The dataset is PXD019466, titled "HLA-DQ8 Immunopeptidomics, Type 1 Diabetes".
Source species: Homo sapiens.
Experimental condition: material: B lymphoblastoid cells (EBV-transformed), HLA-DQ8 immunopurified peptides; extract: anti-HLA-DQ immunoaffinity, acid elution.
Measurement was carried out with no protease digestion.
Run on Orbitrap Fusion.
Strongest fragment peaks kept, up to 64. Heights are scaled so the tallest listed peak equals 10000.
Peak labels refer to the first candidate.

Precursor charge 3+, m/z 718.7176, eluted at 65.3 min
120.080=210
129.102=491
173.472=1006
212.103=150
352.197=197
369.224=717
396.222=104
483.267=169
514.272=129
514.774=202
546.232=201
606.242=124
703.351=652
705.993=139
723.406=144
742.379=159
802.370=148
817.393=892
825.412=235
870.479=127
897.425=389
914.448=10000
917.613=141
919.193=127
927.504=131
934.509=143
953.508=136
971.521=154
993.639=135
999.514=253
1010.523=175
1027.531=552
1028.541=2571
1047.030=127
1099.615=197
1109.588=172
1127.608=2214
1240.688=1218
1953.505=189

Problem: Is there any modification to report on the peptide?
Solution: Nope.

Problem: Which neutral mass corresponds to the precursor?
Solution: Neutral mass = 3 × (m/z − 1.00728) = 2153.131 Da.

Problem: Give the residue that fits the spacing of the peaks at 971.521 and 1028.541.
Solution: Here the gap is 57.020, a match for glycine (G) with its residue mass of 57.021.

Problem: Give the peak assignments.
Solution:
369.224 → y_3
483.267 → y_4
703.351 → y_6
817.393 → y_7
914.448 → y_8
1027.531 → y_9
514.272 → y_9 2+
723.406 → b_7
870.479 → b_8
971.521 → b_9
1028.541 → b_10
514.774 → b_10 2+
1127.608 → b_11
1240.688 → b_12
352.197 → y_3-NH3
897.425 → y_8-NH3
953.508 → b_9-H2O
1010.523 → b_10-H2O
1099.615 → a_11
212.103 → PN internal
546.232 → PNGYN internal
120.080 → Imm-F

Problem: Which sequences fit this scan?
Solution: KPPTADLFTGVLPNGYNPPR
Probability correct: 99%

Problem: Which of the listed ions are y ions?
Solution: y3, y4, y6, y7, y8 and y9.

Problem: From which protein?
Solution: Lysosomal alpha-mannosidase (MAN2B1, O00754), residues 246 to 265.

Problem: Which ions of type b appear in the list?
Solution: b7, b8, b9, b10, b11 and b12.